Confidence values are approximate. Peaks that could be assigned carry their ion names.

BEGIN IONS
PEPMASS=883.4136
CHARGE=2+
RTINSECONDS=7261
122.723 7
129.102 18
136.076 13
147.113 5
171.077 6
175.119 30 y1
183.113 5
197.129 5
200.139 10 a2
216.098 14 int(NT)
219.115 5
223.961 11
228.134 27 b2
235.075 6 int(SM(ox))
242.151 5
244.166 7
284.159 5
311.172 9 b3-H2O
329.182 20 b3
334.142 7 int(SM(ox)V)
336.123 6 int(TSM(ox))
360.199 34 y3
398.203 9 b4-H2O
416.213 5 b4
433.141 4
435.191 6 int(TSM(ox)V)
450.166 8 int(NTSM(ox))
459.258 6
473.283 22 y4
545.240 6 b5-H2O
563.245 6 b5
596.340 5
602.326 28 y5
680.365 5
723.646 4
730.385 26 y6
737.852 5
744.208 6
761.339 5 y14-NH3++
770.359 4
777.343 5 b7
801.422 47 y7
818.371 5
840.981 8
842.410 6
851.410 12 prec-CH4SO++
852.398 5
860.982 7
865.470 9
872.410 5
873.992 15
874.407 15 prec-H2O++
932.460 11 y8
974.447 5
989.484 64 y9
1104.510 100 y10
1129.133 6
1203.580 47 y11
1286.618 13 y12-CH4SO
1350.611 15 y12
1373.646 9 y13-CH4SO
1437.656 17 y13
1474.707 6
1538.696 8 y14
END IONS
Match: INTSM(ox)VDGMAQEINAR
ID confidence: 0.99
Error: -0.5 ppm | Matched intensity: 76% | Bond coverage: 13 of 15 | Neutral mass: 1764.813 Da

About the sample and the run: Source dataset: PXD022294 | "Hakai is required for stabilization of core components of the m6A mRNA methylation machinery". The biological source of the sample is Drosophila melanogaster. Conditions of this sample: strain: S2R+; material: cells; genotype: control knockdown (lacZ dsRNA). Cleaved with trypsin. These are HCD spectra acquired on Q Exactive Plus.